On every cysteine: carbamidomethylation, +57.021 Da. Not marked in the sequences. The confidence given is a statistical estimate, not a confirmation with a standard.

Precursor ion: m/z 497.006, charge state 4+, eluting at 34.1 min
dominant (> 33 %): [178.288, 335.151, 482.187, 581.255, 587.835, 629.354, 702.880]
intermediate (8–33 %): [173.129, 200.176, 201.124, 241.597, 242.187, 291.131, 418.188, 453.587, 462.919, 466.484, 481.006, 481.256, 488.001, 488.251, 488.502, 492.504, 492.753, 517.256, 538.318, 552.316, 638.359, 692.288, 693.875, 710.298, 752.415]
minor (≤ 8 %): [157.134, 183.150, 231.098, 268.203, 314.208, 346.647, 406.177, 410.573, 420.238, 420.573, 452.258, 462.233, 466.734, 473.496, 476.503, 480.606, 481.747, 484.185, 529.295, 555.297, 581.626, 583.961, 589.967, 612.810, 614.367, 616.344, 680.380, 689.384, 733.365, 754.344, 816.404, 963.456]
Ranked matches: {"SLLKPEHQGLATEVM(ox)CR": "high, 99%"}
Theoretical neutral mass: 1983.9870 Da
Explained intensity: 70%
Backbone bonds with an ion: 8 of 16
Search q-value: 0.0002
Protein match: Selenide, water dikinase (selD, P66794)
Residues: 192-208
Protein's organism: Escherichia coli
Observed mass: 1983.995 Da
Ion assignments: 173.129: a2, 201.124: b2, 231.098: internal-TE, 241.597: y3^2, 242.187: internal-LK, 291.131: y4^2, 314.208: b3, 335.151: y2, 346.647: y5-18^2, 406.177: y6^2, 418.188: y3-64, 481.006: prec-64^4, 481.256: prec-64^4 isotope, 482.187: y3, 492.504: prec-18^4, 492.753: prec-17^4, 517.256: y4-64, 552.316: b10^2, 581.255: y4, 587.835: b11^2, 629.354: b12-18^2, 638.359: b12^2, 692.288: y5-18, 693.875: b13-18^2, 702.880: b13^2, 710.298: y5, 752.415: b14^2

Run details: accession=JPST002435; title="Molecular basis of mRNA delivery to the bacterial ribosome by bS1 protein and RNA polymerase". Origin (species): Escherichia coli. For digestion, trypsin was used. The instrument was Orbitrap Fusion Lumos, and the fragmentation method was HCD.